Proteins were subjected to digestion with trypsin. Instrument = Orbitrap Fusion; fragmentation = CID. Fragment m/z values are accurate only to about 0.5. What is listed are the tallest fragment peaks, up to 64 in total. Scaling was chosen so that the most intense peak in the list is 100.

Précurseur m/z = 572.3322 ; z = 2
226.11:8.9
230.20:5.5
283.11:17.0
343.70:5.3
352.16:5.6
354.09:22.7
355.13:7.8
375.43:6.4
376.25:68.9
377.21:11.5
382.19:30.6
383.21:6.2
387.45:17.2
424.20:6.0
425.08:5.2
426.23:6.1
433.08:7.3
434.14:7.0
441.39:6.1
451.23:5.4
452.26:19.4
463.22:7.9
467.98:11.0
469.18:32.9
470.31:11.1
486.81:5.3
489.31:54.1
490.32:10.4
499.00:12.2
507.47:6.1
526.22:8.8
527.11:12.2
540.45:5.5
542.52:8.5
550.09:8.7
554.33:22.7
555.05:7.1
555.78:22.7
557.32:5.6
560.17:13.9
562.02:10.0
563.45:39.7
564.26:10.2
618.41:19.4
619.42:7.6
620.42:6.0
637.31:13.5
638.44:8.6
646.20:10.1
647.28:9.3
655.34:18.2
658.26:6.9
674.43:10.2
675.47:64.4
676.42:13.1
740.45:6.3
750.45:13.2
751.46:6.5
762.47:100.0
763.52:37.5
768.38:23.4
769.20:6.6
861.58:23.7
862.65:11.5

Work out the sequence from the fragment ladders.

The precursor, m/z 572.3322 with charge state 2+, has neutral mass 1142.650 Da.

y series (read from the C-terminus; start 19.018, water plus a proton):
y1 376.25: +357.23 = K(+229.16)
y2 489.31: +113.06 = L/I
y3 618.41: +129.10 = E
y4 675.47: +57.06 = G
y5 762.47: +87.00 = S
y6 861.58: +99.11 = V
From the final y ion to the whole peptide (MH+): 282.08 = an unread stretch

b ions read from the N-terminal end; the starting point is a proton (1.007):
b ion 283.11: +282.10 = an unread stretch
b ion 382.19: +99.08 = V
b ion 469.18: +86.99 = S
b ion 526.22: +57.04 = G
b ion 655.34: +129.12 = E
b ion 768.38: +113.04 = L/I
From the last b ion to the whole peptide (MH+, less water): 357.27 = K(+229.16)

Together the steps give [282.10 Da]VSGELK[TMT6plex], with each open stretch written as its mass. I and L are not distinguished.

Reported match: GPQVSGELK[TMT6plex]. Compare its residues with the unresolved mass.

Gap 282.10 -> GPQ (282.133)
Whole peptide: calculated 1142.650 Da, measured 1142.650.

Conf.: 0.99
Assignments: y1 +K[TMT6plex] (376.25), y2 +L (489.31), y3 +E (618.41), y4 +G (675.47), y5 +S (762.47), y6 +V (861.58), b3 +GPQ (283.11), b4 +V (382.19), b5 +S (469.18), b6 +G (526.22), b7 +E (655.34), b8 +L (768.38), b5-H2O (451.23), b5-NH3 (452.26), b7-H2O (637.31), b8-H2O (750.45), a8 (740.45), precursor-H2O++ (563.45), y1 13C (377.21), b4 13C (383.21), b5 13C (470.31), y2 13C (490.32), y3 13C (619.42), y4 13C (676.42), y5 13C (763.52), b8 13C (769.20), y6 13C (862.65)